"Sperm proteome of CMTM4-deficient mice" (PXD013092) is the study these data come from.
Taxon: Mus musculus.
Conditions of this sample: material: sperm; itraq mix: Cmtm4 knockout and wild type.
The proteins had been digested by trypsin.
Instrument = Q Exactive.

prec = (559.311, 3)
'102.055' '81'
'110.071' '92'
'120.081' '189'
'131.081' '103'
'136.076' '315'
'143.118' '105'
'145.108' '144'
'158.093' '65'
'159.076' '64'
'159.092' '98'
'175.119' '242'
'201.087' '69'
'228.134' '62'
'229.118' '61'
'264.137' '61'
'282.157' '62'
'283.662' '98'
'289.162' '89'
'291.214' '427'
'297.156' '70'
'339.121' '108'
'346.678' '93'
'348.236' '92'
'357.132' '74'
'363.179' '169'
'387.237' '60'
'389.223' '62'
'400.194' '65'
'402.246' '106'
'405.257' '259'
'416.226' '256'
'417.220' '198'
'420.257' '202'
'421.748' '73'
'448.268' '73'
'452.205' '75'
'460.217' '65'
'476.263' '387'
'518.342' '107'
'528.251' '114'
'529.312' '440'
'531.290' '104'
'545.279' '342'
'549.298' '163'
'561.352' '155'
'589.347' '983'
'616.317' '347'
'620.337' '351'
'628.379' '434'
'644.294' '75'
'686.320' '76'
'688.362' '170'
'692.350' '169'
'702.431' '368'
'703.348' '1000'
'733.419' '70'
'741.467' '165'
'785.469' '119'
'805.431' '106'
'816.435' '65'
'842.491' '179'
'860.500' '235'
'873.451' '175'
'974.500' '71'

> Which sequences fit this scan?
(itraq4)-W(diox)LLLTGISAQQNR
P(correct): 90%
Next best: -

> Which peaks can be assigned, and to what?
131.081 is int(TG-28), 145.108 is whole tag, 158.093 is y1-17, 159.076 is int(TG), 159.092 is immonium W, 175.119 is y1, 289.162 is y2, 363.179 is b1, 400.194 is y3-17, 417.220 is y3, 448.268 is a2, 476.263 is b2, 528.251 is y4-17, 545.279 is y4, 561.352 is a3, 589.347 is b3, 616.317 is y5, 686.320 is y6-17, 702.431 is b4, 703.348 is y6, 785.469 is b5-18, 816.435 is y7, 842.491 is b6-18, 860.500 is b6, 873.451 is y8, 974.500 is y9